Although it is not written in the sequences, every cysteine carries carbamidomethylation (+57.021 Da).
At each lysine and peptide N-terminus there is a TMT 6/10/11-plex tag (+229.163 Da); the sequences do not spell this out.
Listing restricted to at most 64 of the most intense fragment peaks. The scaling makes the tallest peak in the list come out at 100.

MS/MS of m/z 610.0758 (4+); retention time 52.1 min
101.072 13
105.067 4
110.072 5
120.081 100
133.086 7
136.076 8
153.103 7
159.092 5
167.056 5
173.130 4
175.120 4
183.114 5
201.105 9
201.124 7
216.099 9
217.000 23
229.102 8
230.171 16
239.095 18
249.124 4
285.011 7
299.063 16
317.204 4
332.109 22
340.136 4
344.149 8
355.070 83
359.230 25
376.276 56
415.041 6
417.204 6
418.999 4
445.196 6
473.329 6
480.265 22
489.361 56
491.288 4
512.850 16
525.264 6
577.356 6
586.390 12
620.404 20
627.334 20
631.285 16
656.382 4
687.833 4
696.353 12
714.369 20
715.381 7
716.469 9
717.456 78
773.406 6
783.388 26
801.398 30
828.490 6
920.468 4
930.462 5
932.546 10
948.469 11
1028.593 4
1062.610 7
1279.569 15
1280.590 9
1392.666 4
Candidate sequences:
* SYFSSFTDDIISQPMLK | secure
Modified residues: only the fixed ones
Molecular formula: C106[13C]8H175N21[15N]2O33S
Calculated mass: 2436.2652 Da
Bonds covered: 13 of 16
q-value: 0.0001
Source protein: Mitochondrial import receptor subunit TOM70 (Tomm70, Q75Q39)
Species: Rattus norvegicus
Residues the ladder does not order: T7-D9, S12-Q13
Assignments:
101.072,imm. Q
120.081,imm. F
136.076,imm. Y
173.130,int(IS-CO)
183.114,int(IS-H2O)
201.105,int(PM-CO)
201.124,int(IS)
216.099,int(SQ)
229.102,int(PM)
230.171,tag ion
249.124,int(FT)
317.204,b1
332.109,int(TDD)
344.149,int(DDI)
359.230,y4 2+
376.276,y1
445.196,int(TDDI)
480.265,b2
489.361,y2
620.404,y3
627.334,b3
696.353,b4-H2O
714.369,b4
717.456,y4
773.406,a5
783.388,b5-H2O
801.398,b5
828.490,y5-NH3
920.468,a6
930.462,b6-H2O
932.546,y6
948.469,b6
1028.593,y7-NH3
1279.569,b9
1392.666,b10

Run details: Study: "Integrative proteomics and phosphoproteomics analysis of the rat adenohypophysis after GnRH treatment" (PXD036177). Taxon: Rattus norvegicus. Sample details: material: adenohypophysis; multiplexed conditions: negative control and GnRH (gonadorelin) treated. The peptides come from proteins digested with trypsin. Mass spectrometer: Q Exactive HF. Fragmentation method: HCD.